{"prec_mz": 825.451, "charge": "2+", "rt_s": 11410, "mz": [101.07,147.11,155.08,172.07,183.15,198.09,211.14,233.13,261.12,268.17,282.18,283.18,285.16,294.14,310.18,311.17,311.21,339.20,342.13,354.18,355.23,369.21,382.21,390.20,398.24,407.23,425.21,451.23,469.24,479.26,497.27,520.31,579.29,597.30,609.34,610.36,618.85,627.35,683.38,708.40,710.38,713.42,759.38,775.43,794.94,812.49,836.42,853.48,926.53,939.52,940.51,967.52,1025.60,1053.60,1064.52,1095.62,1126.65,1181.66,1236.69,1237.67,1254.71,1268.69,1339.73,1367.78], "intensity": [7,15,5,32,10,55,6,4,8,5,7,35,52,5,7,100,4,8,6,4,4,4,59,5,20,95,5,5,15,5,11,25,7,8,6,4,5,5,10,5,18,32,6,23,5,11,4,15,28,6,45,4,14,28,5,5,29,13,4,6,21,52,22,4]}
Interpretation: (+43.01)-GPLASQISGLYLPYK
Match confidence: 99%
Not ruled out: none in contention
Modified residues: carbamylation on the N-terminus
Molecular formula: C77H120N18O22
Calculated monoisotopic mass: 1648.8825 Da
Intensity explained: 68%
Backbone bonds with an ion: 13 of 14
Protein match: 5'-nucleotidase (NT5E, P21589)
Protein positions: 148-162
Organism: Homo sapiens
Residues whose order the peaks leave open: G9-L10
Ion assignments:
101.07,Q immonium
147.11,y1
183.15,int. PL-CO
198.09,b2
211.14,int. PL
233.13,int. PY-CO
261.12,int. PY
282.18,int. PLA
283.18,a3
310.18,y2
311.17,b3
369.21,int. PLAS
382.21,b4
407.23,y3
451.23,b5-H2O
469.24,b5
497.27,int. PLASQ
520.31,y4
579.29,b6-H2O
597.30,b6
610.36,int. PLASQI
683.38,y5
710.38,b7
775.43,y14²⁺
836.42,b9-H2O
853.48,y7
939.52,a10
940.51,y8
967.52,b10
1053.60,y9
1181.66,y10
1268.69,y11
1339.73,y12

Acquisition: Sample origin: Homo sapiens. Sample details: material: cells; strain: 143B.TK- and its rho0 derivative (mixed); method: SILAC labelling, Q Exactive; silac mix: rho0 cells versus parental 143B.TK- cells. The sample was digested using trypsin. Fragmentation = HCD.